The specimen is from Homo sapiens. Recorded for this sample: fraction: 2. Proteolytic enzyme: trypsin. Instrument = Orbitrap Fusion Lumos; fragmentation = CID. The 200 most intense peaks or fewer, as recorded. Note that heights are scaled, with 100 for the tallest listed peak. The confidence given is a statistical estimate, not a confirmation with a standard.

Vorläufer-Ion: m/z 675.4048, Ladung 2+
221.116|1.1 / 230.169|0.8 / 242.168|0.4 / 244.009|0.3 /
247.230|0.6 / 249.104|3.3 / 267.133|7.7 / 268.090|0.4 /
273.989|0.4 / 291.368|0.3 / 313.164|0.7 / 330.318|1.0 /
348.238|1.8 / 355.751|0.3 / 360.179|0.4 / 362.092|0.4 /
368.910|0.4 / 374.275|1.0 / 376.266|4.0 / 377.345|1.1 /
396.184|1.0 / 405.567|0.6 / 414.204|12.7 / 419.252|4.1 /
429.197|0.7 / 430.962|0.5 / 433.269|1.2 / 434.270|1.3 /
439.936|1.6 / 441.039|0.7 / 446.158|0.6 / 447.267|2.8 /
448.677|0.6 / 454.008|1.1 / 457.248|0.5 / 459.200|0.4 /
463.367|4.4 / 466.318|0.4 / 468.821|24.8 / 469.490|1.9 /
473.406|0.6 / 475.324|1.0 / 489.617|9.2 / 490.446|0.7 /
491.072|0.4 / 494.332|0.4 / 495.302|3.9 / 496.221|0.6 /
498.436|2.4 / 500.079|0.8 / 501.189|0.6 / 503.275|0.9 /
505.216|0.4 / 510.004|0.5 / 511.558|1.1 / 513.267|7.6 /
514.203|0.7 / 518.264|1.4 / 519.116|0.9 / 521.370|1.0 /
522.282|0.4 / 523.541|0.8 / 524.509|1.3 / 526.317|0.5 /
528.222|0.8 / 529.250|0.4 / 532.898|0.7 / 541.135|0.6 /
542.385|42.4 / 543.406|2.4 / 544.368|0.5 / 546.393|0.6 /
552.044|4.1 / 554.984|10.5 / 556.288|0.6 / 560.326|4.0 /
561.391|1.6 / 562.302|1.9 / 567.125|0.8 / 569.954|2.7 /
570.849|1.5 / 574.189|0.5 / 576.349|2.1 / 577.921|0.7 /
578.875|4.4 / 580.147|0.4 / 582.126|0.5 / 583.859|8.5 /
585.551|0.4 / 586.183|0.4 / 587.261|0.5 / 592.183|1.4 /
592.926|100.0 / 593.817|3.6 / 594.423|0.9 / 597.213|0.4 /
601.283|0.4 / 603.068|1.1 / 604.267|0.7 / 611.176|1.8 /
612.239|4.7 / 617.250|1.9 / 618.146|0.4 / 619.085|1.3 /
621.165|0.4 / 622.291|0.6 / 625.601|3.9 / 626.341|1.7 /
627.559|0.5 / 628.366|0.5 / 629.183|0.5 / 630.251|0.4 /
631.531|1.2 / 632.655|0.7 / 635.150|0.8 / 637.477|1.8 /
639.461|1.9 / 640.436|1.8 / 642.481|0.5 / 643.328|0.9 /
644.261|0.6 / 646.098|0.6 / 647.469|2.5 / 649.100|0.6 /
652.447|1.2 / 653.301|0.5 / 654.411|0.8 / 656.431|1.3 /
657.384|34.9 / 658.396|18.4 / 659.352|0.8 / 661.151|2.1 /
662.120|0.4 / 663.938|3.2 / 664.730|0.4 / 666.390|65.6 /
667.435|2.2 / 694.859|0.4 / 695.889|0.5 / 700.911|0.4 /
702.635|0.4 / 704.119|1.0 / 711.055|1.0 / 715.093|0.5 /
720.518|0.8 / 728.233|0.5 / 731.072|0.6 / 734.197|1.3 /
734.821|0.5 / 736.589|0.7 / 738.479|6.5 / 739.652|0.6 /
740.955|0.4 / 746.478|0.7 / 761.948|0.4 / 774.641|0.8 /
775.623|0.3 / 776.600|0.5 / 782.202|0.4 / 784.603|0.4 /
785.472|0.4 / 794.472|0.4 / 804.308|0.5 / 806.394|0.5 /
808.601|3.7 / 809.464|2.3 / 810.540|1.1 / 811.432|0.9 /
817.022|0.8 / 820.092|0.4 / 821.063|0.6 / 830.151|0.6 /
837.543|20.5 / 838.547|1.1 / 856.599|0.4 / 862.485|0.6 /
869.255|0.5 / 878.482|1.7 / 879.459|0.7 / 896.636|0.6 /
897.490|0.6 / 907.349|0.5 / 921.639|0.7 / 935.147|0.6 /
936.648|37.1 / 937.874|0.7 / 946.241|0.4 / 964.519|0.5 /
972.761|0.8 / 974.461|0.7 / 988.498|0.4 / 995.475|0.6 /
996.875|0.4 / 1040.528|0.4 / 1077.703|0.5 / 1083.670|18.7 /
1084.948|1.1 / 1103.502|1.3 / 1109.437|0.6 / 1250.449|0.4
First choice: (+229.16)-AQLPVVVFTF (confidence 80%); or something else (confidence 20%)
Neutral mass: 1348.795 Da
Peaks accounted for:
- 230.169: tag ion
- 267.133: y2
- 396.184: y3-H2O
- 414.204: y3
- 447.267: internal VVFT
- 513.267: y4
- 666.390: prec-H2O(2+)
- 738.479: b5
- 837.543: b6
- 838.547: b6 13C
- 1083.670: b8